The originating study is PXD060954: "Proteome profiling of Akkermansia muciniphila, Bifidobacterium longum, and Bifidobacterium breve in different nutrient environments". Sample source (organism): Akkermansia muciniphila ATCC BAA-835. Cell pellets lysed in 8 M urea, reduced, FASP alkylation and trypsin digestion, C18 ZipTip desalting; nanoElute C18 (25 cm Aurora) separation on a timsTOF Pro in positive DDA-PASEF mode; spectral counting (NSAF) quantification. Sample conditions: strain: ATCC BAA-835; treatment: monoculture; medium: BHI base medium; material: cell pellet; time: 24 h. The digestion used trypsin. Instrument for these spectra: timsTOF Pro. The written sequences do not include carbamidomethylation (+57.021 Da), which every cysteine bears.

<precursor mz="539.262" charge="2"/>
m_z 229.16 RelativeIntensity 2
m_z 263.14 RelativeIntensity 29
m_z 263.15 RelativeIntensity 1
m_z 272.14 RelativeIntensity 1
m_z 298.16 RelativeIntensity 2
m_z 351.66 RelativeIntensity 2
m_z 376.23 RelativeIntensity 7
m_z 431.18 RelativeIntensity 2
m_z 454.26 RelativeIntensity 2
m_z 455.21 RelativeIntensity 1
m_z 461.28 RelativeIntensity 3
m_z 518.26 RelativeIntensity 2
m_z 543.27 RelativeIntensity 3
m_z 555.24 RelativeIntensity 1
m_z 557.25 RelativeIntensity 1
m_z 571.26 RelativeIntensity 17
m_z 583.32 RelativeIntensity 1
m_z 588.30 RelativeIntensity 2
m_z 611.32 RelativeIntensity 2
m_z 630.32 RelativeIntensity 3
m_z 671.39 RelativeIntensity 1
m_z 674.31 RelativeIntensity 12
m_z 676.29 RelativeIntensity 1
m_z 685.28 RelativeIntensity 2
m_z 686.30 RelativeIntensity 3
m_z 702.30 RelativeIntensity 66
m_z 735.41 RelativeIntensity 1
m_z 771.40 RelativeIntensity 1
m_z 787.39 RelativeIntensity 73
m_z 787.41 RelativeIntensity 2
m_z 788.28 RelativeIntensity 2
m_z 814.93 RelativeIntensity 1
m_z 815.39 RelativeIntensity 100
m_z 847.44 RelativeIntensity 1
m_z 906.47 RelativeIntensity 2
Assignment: RDPMAMLPF (good, 95%)
Modified residues: none | Elemental formula: C48H76N12O12S2 | Theoretical neutral mass: 1076.5147 Da | Intensity explained: 68% | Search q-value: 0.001 | Source protein: Phosphoenolpyruvate carboxykinase [GTP] (pckG, B2URF0) | Species: Akkermansia muciniphila | Measured neutral mass: 1076.509 Da | Cleavage: one end was not made by the enzyme
Annotated peaks:
m_z 229.16 RelativeIntensity 2 id none
m_z 263.14 RelativeIntensity 29 id y2
m_z 263.15 RelativeIntensity 1 id none
m_z 272.14 RelativeIntensity 1 id b2
m_z 298.16 RelativeIntensity 2 id none
m_z 351.66 RelativeIntensity 2 id b6++
m_z 376.23 RelativeIntensity 7 id y3
m_z 431.18 RelativeIntensity 2 id internal-PMAM
m_z 454.26 RelativeIntensity 2 id none
m_z 455.21 RelativeIntensity 1 id none
m_z 461.28 RelativeIntensity 3 id none
m_z 518.26 RelativeIntensity 2 id none
m_z 543.27 RelativeIntensity 3 id a5
m_z 555.24 RelativeIntensity 1 id none
m_z 557.25 RelativeIntensity 1 id none
m_z 571.26 RelativeIntensity 17 id b5
m_z 583.32 RelativeIntensity 1 id none
m_z 588.30 RelativeIntensity 2 id none
m_z 611.32 RelativeIntensity 2 id none
m_z 630.32 RelativeIntensity 3 id none
m_z 671.39 RelativeIntensity 1 id none
m_z 674.31 RelativeIntensity 12 id a6
m_z 676.29 RelativeIntensity 1 id none
m_z 685.28 RelativeIntensity 2 id b6-NH3
m_z 686.30 RelativeIntensity 3 id none
m_z 702.30 RelativeIntensity 66 id b6
m_z 735.41 RelativeIntensity 1 id none
m_z 771.40 RelativeIntensity 1 id none
m_z 787.39 RelativeIntensity 73 id none
m_z 787.41 RelativeIntensity 2 id none
m_z 788.28 RelativeIntensity 2 id none
m_z 814.93 RelativeIntensity 1 id none
m_z 815.39 RelativeIntensity 100 id b7
m_z 847.44 RelativeIntensity 1 id none
m_z 906.47 RelativeIntensity 2 id none